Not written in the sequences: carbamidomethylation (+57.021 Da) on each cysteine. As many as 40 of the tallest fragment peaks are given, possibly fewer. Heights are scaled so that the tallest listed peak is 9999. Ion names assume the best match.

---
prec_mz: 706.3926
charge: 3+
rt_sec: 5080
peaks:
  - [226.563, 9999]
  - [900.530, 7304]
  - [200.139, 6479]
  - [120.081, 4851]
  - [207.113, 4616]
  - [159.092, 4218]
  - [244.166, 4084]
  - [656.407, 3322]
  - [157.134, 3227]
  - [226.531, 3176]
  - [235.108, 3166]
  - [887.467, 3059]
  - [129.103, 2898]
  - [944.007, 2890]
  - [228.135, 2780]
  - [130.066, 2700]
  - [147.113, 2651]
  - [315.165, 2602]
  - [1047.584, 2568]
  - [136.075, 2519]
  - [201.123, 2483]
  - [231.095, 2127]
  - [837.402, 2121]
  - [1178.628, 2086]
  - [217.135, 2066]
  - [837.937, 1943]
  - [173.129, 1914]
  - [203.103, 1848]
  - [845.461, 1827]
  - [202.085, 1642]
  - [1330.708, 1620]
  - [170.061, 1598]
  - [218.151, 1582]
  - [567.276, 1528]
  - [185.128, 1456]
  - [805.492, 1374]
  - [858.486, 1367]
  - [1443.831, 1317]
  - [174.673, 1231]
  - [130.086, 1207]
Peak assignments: 120.08 is imm(F), 129.10 is y1-H2O, 130.09 is y1-NH3, 147.11 is y1, 159.09 is imm(W), 173.13 is a2, 201.12 is b2, 244.17 is y2, 315.17 is b3, 845.46 is y15++, 858.49 is y7, 1330.71 is y12
Candidate: ISNIFVLGEGTKPW[Dioxidation]VSLPK - 30% / ISNIFVIGEGTKPW[Dioxidation]VSLPK - 10%

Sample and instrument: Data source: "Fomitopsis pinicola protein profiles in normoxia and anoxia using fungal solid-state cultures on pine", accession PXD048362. The sample was obtained from Fomitopsis pinicola. The proteins were cleaved with trypsin. Instrument used: Orbitrap Exploris 480.